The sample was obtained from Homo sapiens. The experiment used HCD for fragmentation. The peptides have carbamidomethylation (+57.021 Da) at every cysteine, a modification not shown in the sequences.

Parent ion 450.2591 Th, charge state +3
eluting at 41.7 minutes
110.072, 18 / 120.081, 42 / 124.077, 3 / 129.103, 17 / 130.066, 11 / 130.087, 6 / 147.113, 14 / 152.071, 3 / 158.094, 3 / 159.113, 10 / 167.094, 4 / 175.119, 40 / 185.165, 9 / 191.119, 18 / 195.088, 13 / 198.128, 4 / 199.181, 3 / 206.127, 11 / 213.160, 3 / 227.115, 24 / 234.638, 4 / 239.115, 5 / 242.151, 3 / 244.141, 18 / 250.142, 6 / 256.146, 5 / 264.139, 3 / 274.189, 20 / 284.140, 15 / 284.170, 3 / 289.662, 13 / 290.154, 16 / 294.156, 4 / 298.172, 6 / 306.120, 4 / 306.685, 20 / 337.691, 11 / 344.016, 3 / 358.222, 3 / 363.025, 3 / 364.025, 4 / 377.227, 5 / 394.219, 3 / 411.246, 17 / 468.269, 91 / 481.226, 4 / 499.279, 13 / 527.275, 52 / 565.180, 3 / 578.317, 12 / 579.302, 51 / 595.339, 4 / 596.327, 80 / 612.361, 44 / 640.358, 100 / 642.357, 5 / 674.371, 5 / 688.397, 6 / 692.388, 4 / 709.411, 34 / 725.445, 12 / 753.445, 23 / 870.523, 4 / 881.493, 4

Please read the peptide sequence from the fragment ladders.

From precursor m/z 450.2591 and charge 3+, the neutral mass comes to 1347.755 Da.

y ions: C-terminus first, starting mass water plus a proton (19.018):
y1 175.119: +156.101 = R
y2 274.189: +99.070 = V
y3 411.246: +137.057 = H
y4 468.269: +57.023 = G
y5 596.327: +128.058 = Q
y6 709.411: +113.084 = L/I
Last y ion to MH+: 639.35 = an unassigned stretch

For the b series, read from the N-terminus and start from a proton (1.007):
b2 244.141: +243.134 = possibly D + K, or R + S
b4 527.275: +283.134 = possibly P + W
b5 640.358: +113.083 = L/I
b6 753.445: +113.087 = L/I
b7 881.493: +128.048 = Q

These steps get as far as <gap 243.134><gap 283.134>LLQGHVR, leaving the gaps open. Read L as L or I.

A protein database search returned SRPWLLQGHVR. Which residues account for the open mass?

- SR: calculated 243.133, observed 243.134
- PW: calculated 283.132, observed 283.134
The whole peptide comes to 1347.752 Da, against 1347.755 measured.

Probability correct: 0.99
Assigned peaks:
* 640.36 = b5
* 468.27 = y4
* 596.33 = y5
* 527.28 = b4
* 579.30 = y5-NH3
* 612.36 = a5
* 175.12 = y1
* 709.41 = y6
* 227.12 = b2-NH3
* 753.45 = b6
* 274.19 = y2
* 110.07 = immonium H
* 244.14 = b2
* 411.25 = y3
* 290.15 = y5-NH3++
* 284.14 = PW internal
* 499.28 = a4
* 195.09 = GH internal
* 725.45 = a6
* 206.13 = y3++
* 256.15 = PW-CO internal
* 377.23 = b6++
* 234.64 = y4++
* 167.09 = GH-CO internal
* 294.16 = GHV internal
* 692.39 = y6-NH3
* 881.49 = b7
* 242.15 = LQ internal
* 394.22 = y3-NH3
* 264.14 = b4++
* 158.09 = y1-NH3